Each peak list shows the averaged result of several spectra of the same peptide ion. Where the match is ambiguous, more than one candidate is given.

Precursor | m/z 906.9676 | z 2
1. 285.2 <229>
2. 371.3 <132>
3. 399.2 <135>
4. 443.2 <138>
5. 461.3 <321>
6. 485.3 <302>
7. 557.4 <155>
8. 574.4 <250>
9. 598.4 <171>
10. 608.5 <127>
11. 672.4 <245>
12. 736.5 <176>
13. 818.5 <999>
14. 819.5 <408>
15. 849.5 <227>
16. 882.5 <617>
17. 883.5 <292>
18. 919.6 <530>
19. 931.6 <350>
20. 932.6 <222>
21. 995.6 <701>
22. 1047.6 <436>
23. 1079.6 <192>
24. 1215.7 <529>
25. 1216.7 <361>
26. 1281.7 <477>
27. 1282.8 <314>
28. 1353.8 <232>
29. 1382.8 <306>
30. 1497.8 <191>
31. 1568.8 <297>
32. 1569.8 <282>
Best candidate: AGVQEIHFLPFNPTDK
Conf.: 0.90
Modified residues: none
Theoretical neutral mass: 1811.9206 Da
Intensity explained: 62%
Bond coverage: 6 of 15
Fragment ions:
443.2	y4-NH3
485.3	b5
557.4	y5-NH3
574.4	y5
598.4	b6
608.5	y10²⁺
818.5	y7
819.5	y7 M+1
882.5	b8
883.5	b8 M+1
931.6	y8
932.6	y8 M+1
995.6	b9
1215.7	y10
1216.7	y10 M+1
1353.8	b12
1568.8	y13-NH3
1569.8	y13-NH3 M+1

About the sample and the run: Derived from Zea mays. Precursor fragmentation: HCD. The fragment scans are low resolution (about ±0.5 m/z).